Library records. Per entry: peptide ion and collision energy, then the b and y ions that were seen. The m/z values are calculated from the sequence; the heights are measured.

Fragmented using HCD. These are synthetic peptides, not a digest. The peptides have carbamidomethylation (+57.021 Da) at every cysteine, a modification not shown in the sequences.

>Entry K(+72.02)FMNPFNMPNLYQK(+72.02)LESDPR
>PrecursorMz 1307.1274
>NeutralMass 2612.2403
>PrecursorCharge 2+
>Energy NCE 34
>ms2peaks
175.119 [120] = y1
272.172 [999] = y2
348.192 [144] = b2
474.231 [13] = y4
479.232 [106] = b3
593.275 [47] = b4
603.273 [23] = y5
690.328 [24] = b5
716.357 [17] = y6
837.396 [11] = b6
916.473 [29] = y7
951.439 [15] = b7
1044.532 [32] = y8
1082.480 [12] = b8
1207.595 [32] = y9
1320.679 [17] = y10
1434.722 [11] = y11
1531.775 [223] = y12
1662.816 [48] = y13
1776.859 [13] = y14
$$$$

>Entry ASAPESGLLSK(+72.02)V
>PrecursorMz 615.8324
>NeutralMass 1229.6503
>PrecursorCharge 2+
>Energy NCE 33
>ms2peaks
118.086 [239] = y1
159.076 [135] = b2
318.202 [999] = y2
327.166 [73] = b4
405.234 [586] = y3
456.209 [59] = b5
518.318 [148] = y4
543.241 [57] = b6
600.262 [92] = b7
713.346 [328] = b8
826.430 [193] = b9
913.463 [105] = b10
1001.551 [228] = y9
$$$$

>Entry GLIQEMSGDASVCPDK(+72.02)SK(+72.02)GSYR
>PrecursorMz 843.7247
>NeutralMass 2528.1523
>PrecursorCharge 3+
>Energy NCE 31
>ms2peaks
171.113 [99] = b2
175.119 [431] = y1
241.622 [8] = y4²⁺
284.197 [166] = b3
338.182 [118] = y2
341.680 [14] = y5²⁺
385.196 [156] = y6²⁺
412.255 [53] = b4
425.214 [50] = y3
482.236 [448] = y4
485.254 [20] = y7²⁺
541.298 [281] = b5
591.293 [711] = y9²⁺
671.309 [19] = y10²⁺
682.352 [214] = y5
720.843 [37] = y11²⁺
759.371 [22] = b7
769.384 [376] = y6
816.392 [68] = b8
885.902 [76] = y15²⁺
931.419 [48] = b9
969.500 [238] = y7
1002.456 [174] = b10
1084.527 [85] = y8
1089.488 [75] = b11
1123.489 [8] = y19²⁺
1181.580 [999] = y9
1188.557 [28] = b12
1341.610 [17] = y10
1445.640 [24] = b14
1760.783 [15] = b16
$$$$

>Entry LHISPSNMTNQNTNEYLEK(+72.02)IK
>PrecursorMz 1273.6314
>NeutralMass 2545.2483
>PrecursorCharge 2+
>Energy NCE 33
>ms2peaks
251.150 [999] = b2
260.197 [91] = y2
364.234 [444] = b3
451.266 [206] = b4
460.313 [168] = y3
589.356 [119] = y4
702.440 [70] = y5
865.503 [87] = y6
1108.589 [71] = y8
1209.636 [121] = y9
1323.679 [115] = y10
$$$$

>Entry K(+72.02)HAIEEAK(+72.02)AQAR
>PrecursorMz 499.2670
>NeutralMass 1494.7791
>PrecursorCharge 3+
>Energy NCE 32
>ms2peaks
175.119 [370] = y1
187.611 [8] = y3²⁺
223.130 [40] = y4²⁺
246.156 [183] = y2
261.655 [5] = b4²⁺
323.188 [128] = y5²⁺
326.177 [57] = b5²⁺
338.182 [361] = b2
358.706 [38] = y6²⁺
374.215 [265] = y3
390.698 [78] = b6²⁺
409.219 [237] = b3
423.227 [55] = y7²⁺
426.217 [60] = b7²⁺
445.252 [999] = y4
522.303 [152] = b4
561.793 [34] = b9²⁺
645.368 [478] = y5
648.339 [50] = y11²⁺
651.346 [197] = b5
716.405 [225] = y6
780.389 [187] = b6
845.448 [23] = y7
851.426 [187] = b7
974.490 [30] = y8
1051.542 [19] = b8
$$$$

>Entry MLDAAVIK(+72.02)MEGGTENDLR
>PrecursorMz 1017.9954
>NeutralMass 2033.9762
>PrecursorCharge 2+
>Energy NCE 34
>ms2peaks
175.119 [343] = y1
245.132 [110] = b2
288.203 [999] = y2
360.159 [403] = b3
403.230 [36] = y3
431.196 [149] = b4
502.233 [304] = b5
517.273 [148] = y4
601.301 [191] = b6
616.307 [16] = b11²⁺
646.315 [49] = y5
714.385 [29] = b7
747.363 [60] = y6
804.385 [117] = y7
861.406 [601] = y8
990.449 [386] = y9
1121.489 [758] = y10
1321.605 [699] = y11
1434.689 [651] = y12
1533.758 [255] = y13
1604.795 [75] = y14
1675.832 [25] = y15
1790.859 [35] = y16
$$$$

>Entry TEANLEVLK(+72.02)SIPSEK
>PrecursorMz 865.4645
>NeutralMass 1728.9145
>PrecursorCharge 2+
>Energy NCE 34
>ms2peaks
147.113 [179] = y1
231.098 [351] = b2
276.155 [72] = y2
302.135 [132] = b3
363.187 [106] = y3
416.178 [125] = b4
460.240 [999] = y4
529.262 [83] = b5
573.324 [114] = y5
660.356 [191] = y6
757.373 [45] = b7
860.472 [160] = y7
973.556 [257] = y8
1072.625 [161] = y9
1201.667 [144] = y10
$$$$

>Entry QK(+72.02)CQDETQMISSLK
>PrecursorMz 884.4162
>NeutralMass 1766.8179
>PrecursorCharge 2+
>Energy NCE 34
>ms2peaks
147.113 [603] = y1
260.197 [181] = y2
329.182 [455] = b2
347.229 [251] = y3
434.261 [999] = y4
547.345 [300] = y5
678.385 [340] = y6
907.492 [279] = y8
1036.534 [199] = y9
1151.561 [471] = y10
1279.620 [155] = y11
$$$$

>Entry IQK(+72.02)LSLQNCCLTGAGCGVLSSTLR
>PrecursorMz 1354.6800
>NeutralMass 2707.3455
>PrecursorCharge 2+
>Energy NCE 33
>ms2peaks
175.119 [250] = y1
242.150 [240] = b2
288.203 [74] = y2
389.251 [79] = y3
442.266 [999] = b3
476.283 [173] = y4
555.350 [121] = b4
563.315 [376] = y5
642.382 [108] = b5
676.399 [314] = y6
832.489 [142] = y8
1049.541 [103] = y10
1177.599 [179] = y12
$$$$